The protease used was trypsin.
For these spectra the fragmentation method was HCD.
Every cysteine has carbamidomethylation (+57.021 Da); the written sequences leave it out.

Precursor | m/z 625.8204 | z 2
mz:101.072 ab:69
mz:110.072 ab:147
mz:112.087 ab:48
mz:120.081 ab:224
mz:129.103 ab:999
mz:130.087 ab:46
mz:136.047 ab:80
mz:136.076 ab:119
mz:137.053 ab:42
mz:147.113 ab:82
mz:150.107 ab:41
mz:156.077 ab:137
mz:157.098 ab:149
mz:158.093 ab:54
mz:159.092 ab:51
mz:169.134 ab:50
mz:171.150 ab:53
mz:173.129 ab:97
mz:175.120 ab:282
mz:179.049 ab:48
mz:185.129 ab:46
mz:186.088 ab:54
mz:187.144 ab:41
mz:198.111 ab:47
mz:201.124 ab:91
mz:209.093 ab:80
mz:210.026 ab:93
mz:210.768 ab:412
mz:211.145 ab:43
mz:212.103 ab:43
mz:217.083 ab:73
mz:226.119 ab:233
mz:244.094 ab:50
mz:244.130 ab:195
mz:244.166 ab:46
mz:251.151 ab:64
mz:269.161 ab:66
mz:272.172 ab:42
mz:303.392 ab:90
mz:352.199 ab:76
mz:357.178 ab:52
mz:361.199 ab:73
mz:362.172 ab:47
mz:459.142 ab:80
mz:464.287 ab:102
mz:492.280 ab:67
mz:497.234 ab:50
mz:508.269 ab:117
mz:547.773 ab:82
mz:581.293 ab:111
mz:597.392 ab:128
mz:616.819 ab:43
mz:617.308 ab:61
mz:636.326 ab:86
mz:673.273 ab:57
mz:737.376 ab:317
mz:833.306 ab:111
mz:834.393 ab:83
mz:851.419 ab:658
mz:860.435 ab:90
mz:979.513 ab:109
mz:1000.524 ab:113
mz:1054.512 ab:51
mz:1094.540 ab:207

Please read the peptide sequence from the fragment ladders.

A precursor at m/z 625.8204 with charge 2+ means a neutral mass of 1249.626 Da.

From a start of water plus a proton (19.018), the y ions read from the C-terminal end:
y1 175.120: +156.102 = R
y2 361.199: +186.079 = W
y3 508.269: +147.070 = F
y4 636.326: +128.057 = Q
y5 737.376: +101.050 = T
y6 851.419: +114.043 = N
y7 979.513: +128.094 = K
y8 1094.540: +115.027 = D
Last y -> MH+ (whole peptide): 156.09 = a gap that fits R, or G + V (order open)

Combined: (156.09 Da)DKNTQFWR. These steps give only the mass of each gap.

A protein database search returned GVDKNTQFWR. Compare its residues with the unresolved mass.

Gap 156.09 -> GV (156.090)
Calculated mass 1249.620 Da; observed 1249.626 Da.

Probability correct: 0.99
Peak labels: 129.103 a2, 851.419 y6, 737.376 y5, 175.120 y1, 120.081 Imm-F, 1094.540 y8, 244.130 a3, 157.098 b2, 508.269 y3, 979.513 y7, 636.326 y4, 834.393 y6-17, 547.773 y8^2, 361.199 y2, 101.072 Imm-Q, 617.308 precursor-17^2, 158.093 y1-17, 159.092 Imm-W, 497.234 b5-17, 112.087 Imm-R-17, 616.819 precursor-18^2